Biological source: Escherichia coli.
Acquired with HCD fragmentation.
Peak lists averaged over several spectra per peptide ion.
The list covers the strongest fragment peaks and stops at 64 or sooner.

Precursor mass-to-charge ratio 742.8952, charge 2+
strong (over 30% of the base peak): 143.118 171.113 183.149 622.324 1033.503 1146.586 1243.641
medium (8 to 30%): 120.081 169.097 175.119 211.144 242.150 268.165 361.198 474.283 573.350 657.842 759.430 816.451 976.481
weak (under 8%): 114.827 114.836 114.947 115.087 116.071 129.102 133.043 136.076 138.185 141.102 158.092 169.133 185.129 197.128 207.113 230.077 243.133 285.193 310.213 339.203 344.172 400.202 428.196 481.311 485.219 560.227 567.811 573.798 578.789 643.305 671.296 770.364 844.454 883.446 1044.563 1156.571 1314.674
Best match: GLAPLGC[Carbamidomethyl]GWVIWR
Posterior probability: 99%
Molecular formula: C70H105N19O15S
Matched intensity: 89%
Backbone bonds with an ion: 11 of 12
Fragment annotation: imm(C(cam)) 133.043; int. AP-CO 141.102; a2 143.118; y1-NH3 158.092; int. AP 169.097; b2 171.113; y1 175.119; int. PL-CO 183.149; int. LA 185.129; int. PL 211.144; b3 242.150; int. PLG 268.165; b4 339.203; y2-NH3 344.172; y2 361.198; int. PLGC[Carbamidomethyl] 428.196; y3 474.283; int. PLGC[Carbamidomethyl]G 485.219; y4 573.350; y9++ 573.798; y10++ 622.324; y11++ 657.842; int. PLGC[Carbamidomethyl]GW 671.296; y5 759.430; y6 816.451; y7 976.481; y8 1033.503; y9 1146.586; y10 1243.641; y11 1314.674